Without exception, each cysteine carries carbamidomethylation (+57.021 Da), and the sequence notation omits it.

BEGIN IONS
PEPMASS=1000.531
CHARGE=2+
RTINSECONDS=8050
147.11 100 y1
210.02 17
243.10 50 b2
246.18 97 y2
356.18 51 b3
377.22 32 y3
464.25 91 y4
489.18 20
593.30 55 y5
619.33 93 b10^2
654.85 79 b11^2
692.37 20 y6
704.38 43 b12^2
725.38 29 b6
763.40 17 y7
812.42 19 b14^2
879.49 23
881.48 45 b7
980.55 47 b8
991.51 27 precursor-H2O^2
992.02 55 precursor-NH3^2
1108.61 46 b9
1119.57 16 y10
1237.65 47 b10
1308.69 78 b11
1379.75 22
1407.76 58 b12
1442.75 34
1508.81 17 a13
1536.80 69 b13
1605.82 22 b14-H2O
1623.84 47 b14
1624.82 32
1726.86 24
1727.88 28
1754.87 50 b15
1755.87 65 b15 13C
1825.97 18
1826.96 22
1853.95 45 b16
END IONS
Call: [Acetyl]-AELQQLRVQEAVESMVK (prob. 99%)
Formula: C85H146N24O29S | Calculated mass: 1999.0408 Da | Intensity explained: 86% | Bonds covered: 13 of 16 | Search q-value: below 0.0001 | Protein: Protein FAM136A (FAM136A, Q96C01) | Species: Homo sapiens

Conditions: Organisms in this study: Homo sapiens and Mus musculus. Enzyme: trypsin. Acquired on Q Exactive.